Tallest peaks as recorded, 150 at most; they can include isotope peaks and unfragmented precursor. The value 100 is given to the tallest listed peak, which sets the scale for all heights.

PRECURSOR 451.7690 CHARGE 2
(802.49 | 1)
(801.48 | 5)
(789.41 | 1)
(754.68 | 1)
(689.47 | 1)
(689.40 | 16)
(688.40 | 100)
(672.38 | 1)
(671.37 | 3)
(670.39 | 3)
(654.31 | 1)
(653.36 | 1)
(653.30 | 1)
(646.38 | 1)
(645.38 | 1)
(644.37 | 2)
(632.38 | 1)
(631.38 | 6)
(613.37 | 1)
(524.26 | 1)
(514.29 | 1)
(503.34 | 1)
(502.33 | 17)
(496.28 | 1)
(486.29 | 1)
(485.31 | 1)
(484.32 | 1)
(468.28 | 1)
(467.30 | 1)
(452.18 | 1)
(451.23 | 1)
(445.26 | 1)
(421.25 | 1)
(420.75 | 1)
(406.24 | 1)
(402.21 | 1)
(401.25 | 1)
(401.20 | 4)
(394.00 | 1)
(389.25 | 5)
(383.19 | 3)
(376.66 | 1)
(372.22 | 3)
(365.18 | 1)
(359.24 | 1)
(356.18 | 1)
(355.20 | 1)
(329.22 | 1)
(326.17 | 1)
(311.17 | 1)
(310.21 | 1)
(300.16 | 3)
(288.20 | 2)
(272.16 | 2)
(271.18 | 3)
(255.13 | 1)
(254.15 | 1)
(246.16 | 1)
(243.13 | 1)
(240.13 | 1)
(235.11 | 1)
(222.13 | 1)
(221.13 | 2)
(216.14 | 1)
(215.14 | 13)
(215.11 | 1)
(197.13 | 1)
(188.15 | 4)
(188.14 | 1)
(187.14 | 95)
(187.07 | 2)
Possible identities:
- TLGELTLR (99%)
Mods: none | Formula: C39H71N11O13 | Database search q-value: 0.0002 | Species: Chlorobaculum tepidum | Observed mass: 901.523 Da | Order taken from the database: L7-R8
Annotation:
187.07	int. GE
187.14	a2
188.15	a2 isotope
197.13	b2-H2O
215.14	b2
216.14	b2 isotope
243.13	int. EL
254.15	b3-H2O
271.18	y2-NH3
272.16	b3
288.20	y2
300.16	int. LGE
372.22	y3-NH3
383.19	b4-H2O
389.25	y3
401.20	b4
401.25	y7++
402.21	b4 isotope
484.32	y4-H2O
485.31	y4-NH3
486.29	a5
496.28	b5-H2O
502.33	y4
503.34	y4 isotope
514.29	b5
613.37	y5-H2O
631.38	y5
632.38	y5 isotope
670.39	y6-H2O
671.37	y6-NH3
672.38	y6-NH3 isotope
688.40	y6
689.40	y6 isotope
801.48	y7
802.49	y7 isotope

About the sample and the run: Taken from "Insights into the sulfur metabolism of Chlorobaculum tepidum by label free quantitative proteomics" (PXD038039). The sample was obtained from Chlorobaculum tepidum TLS. Experimental condition: material: extracellular sulfur globules; time: 20 hours post incubation. The digesting enzyme was trypsin. Fragmentation was done with HCD.